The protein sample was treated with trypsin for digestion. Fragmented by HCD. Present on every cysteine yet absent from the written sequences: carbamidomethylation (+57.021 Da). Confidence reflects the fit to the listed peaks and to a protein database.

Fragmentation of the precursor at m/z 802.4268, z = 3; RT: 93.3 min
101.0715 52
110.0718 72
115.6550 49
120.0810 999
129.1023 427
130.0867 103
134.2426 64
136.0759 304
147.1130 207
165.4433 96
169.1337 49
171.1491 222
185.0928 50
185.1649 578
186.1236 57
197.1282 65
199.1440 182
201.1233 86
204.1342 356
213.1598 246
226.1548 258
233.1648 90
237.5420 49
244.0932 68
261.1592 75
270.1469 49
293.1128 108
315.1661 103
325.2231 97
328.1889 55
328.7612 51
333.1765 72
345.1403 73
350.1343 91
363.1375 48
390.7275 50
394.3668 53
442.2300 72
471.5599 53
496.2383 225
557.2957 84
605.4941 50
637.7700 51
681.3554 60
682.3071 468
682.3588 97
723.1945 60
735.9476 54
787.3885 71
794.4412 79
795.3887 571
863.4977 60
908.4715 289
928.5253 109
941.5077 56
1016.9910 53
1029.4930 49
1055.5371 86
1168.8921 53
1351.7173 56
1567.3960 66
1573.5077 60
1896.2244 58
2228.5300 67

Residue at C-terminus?
K, lysine.

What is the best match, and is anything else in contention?
LVDQTPKVPSDGLFLIGEYEGK
Match confidence: 0.99

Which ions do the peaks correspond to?
120.0810 is imm F; 185.1649 is a2; 795.3887 is y7; 682.3071 is y6; 129.1023 is y1-H2O; 204.1342 is y2; 136.0759 is imm Y; 908.4715 is y8; 226.1548 is internal PK; 213.1598 is b2; 496.2383 is y4; 147.1130 is y1; 293.1128 is internal EY; 130.0867 is y1-NH3; 315.1661 is y3-H2O; 325.2231 is internal PKV; 350.1343 is internal GEY; 233.1648 is internal LF-CO; 1055.5371 is y9; 557.2957 is b5; 261.1592 is internal LF; 345.1403 is internal DQT; 333.1765 is y3; 244.0932 is internal DQ; 197.1282 is internal VP; 863.4977 is b8-H2O; 186.1236 is y2-H2O; 328.1889 is b3; 101.0715 is imm Q; 185.0928 is internal PS; 169.1337 is internal VP-CO

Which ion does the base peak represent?
Ion: imm F. m/z: 120.0810. Corresponds to the immonium ion of phenylalanine.

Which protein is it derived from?
Cadherin-17 (Cdh17, Q9R100), residues 380 to 401.

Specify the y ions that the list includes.
y1, y2, y3, y4, y6, y7, y8 and y9.